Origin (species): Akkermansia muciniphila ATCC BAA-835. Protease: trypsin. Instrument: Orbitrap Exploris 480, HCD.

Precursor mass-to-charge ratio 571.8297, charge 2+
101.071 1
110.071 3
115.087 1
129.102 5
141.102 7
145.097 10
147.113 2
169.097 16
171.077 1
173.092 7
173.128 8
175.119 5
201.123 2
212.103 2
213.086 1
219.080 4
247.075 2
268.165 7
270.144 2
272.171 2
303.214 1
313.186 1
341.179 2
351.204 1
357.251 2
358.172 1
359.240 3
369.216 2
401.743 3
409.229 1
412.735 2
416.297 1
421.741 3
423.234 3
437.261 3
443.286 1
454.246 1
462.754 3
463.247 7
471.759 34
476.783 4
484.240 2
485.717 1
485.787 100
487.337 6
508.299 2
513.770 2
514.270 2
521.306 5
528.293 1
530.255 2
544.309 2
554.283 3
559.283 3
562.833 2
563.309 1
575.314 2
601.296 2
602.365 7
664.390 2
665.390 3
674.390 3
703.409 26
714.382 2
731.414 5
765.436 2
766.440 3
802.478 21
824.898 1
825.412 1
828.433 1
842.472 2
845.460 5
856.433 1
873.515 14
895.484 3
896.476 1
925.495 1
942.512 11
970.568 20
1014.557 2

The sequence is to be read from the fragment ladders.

The precursor at m/z 571.8297 with charge 2+ has a neutral mass of 1141.645 Da.

We read the y series from the C-terminus, starting from water plus a proton (19.018):
y1 147.113: +128.095 = K
y2 303.214: +156.101 = R
y3 416.297: +113.083 = L/I
y4 487.337: +71.040 = A
y5 602.365: +115.028 = D
y6 703.409: +101.044 = T
y7 802.478: +99.069 = V
y8 873.515: +71.037 = A
y9 970.568: +97.053 = P
Going from the last y ion to the whole peptide (MH+): 172.08 = possibly A + T (order not shown)

b ladder as read from the N-terminus, with a proton (1.007) as the base:
b2 173.092: +172.085 = possibly A + T (order not shown)
b3 270.144: +97.052 = P
b4 341.179: +71.035 = A

Combined: [172.085]PAVTDALRK. These steps give only the mass of each gap. I and L are not distinguished.

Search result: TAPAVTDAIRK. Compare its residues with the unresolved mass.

172.085: TA, 172.085 by calculation
Its calculated mass is 1141.646 Da, and the precursor gives 1141.645.

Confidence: 99%
Peak assignments: 147.113 -> y1+ | 303.214 -> y2+ | 416.297 -> y3+ | 487.337 -> y4+ | 602.365 -> y5+ | 703.409 -> y6+ | 802.478 -> y7+ | 401.743 -> y7++ | 873.515 -> y8+ | 437.261 -> y8++ | 970.568 -> y9+ | 485.787 -> y9++ | 521.306 -> y10++ | 173.092 -> b2+ | 270.144 -> b3+ | 341.179 -> b4+ | 129.102 -> y1-H2O+ | 476.783 -> y9-H2O++ | 145.097 -> a2+ | 313.186 -> a4+ | 141.102 -> int. AP-CO | 169.097 -> int. AP | 173.128 -> int. VT-CO | 201.123 -> int. VT | 268.165 -> int. PAV | 484.240 -> int. PAVTD
Probably mixed in: DMETGVVHPR [z=2] - 175.119 -> y1+ | 247.075 -> b2+ | 272.171 -> y2+ | 409.229 -> y3+ | 508.299 -> y4+ | 664.390 -> y6+ | 765.436 -> y7+